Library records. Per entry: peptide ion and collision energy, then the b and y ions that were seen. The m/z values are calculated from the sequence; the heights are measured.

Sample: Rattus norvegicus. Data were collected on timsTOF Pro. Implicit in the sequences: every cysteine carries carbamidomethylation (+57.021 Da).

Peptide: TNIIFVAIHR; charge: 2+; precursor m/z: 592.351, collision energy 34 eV
216.098 = 74 "b(2)+",
312.178 = 7 "y(2)+",
329.182 = 45 "b(3)+",
425.262 = 85 "y(3)+",
496.299 = 80 "y(4)+",
589.334 = 38 "b(5)+",
595.367 = 80 "y(5)+",
742.436 = 100 "y(6)+",
855.520 = 88 "y(7)+",
872.524 = 42 "b(8)+",
968.604 = 24 "y(8)+"

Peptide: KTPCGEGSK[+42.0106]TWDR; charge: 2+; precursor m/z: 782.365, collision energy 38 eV
290.146 = 51 "y(2)+",
476.225 = 68 "y(3)+",
577.273 = 72 "y(4)+",
673.297 = 63 "b(6)+",
747.378 = 48 "y(5)+",
817.351 = 64 "b(8)+",
834.410 = 53 "y(6)+",
891.432 = 89 "y(7)+",
1020.474 = 50 "y(8)+",
1077.496 = 45 "y(9)+",
1088.504 = 21 "b(10)+",
1237.527 = 54 "y(10)+",
1334.579 = 100 "y(11)+",
1389.610 = 79 "b(12)+",
1435.627 = 10 "y(12)+"

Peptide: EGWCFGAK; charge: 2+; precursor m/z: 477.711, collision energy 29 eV
275.171 = 52 "y(3)+",
373.151 = 33 "b(3)+",
422.240 = 48 "y(4)+",
582.270 = 100 "y(5)+",
768.350 = 29 "y(6)+",
825.371 = 7 "y(7)+"

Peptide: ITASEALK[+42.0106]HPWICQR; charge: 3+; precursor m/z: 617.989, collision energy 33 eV
288.650 = 5 "y(4)++",
463.208 = 38 "y(3)+",
498.745 = 52 "y(7)++",
576.292 = 35 "y(4)+",
583.798 = 35 "y(8)++",
640.340 = 100 "y(9)++",
675.859 = 57 "y(10)++",
740.380 = 38 "y(11)++",
762.372 = 32 "y(5)+",
775.395 = 37 "b(13)++",
783.896 = 26 "y(12)++",
819.414 = 58 "y(13)++",
859.424 = 93 "y(6)+",
869.938 = 32 "y(14)++",
996.483 = 47 "y(7)+",
1276.668 = 57 "b(11)+",
1279.673 = 19 "y(9)+"

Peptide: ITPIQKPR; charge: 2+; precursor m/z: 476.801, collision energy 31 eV
272.172 = 51 "y(2)+",
312.192 = 29 "b(3)+",
400.267 = 47 "y(3)+",
528.325 = 70 "y(4)+",
553.334 = 26 "b(5)+",
641.409 = 50 "y(5)+",
681.429 = 19 "b(6)+",
738.462 = 100 "y(6)+",
839.510 = 22 "y(7)+"

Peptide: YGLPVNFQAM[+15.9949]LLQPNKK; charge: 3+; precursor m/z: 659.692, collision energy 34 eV
221.092 = 63 "b(2)+",
389.251 = 69 "y(3)+",
486.303 = 47 "y(4)+",
614.362 = 53 "y(5)+",
724.390 = 64 "y(12)++",
727.446 = 30 "y(6)+",
773.924 = 100 "y(13)++",
822.451 = 68 "y(14)++",
840.530 = 17 "y(7)+",
878.993 = 32 "y(15)++",
907.503 = 62 "y(16)++",
919.467 = 24 "b(8)+",
987.566 = 8 "y(8)+",
1058.603 = 54 "y(9)+",
1186.661 = 36 "y(10)+"

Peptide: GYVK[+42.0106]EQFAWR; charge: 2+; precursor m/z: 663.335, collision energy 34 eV
221.092 = 50 "b(2)+",
320.160 = 40 "b(3)+",
361.198 = 65 "y(2)+",
432.235 = 38 "y(3)+",
490.266 = 45 "b(4)+",
579.304 = 75 "y(4)+",
619.309 = 18 "b(5)+",
707.362 = 63 "y(5)+",
747.367 = 18 "b(6)+",
836.405 = 100 "y(6)+",
894.436 = 30 "b(7)+",
965.473 = 11 "b(8)+",
1006.510 = 58 "y(7)+",
1105.579 = 42 "y(8)+"

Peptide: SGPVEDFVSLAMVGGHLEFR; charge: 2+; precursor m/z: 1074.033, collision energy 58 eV
322.187 = 66 "y(2)+",
341.182 = 85 "b(4)+",
470.225 = 38 "b(5)+",
585.251 = 57 "b(6)+",
701.373 = 83 "y(5)+",
732.320 = 58 "b(7)+",
758.394 = 12 "y(6)+",
815.416 = 57 "y(7)+",
831.388 = 100 "b(8)+",
914.484 = 28 "y(8)+",
918.420 = 34 "b(9)+",
1031.504 = 63 "b(10)+",
1045.525 = 26 "y(9)+",
1102.542 = 10 "b(11)+",
1116.562 = 12 "y(10)+",
1229.646 = 48 "y(11)+",
1233.582 = 24 "b(12)+",
1316.678 = 70 "y(12)+",
1415.746 = 55 "y(13)+",
1446.693 = 89 "b(15)+",
1677.842 = 36 "y(15)+"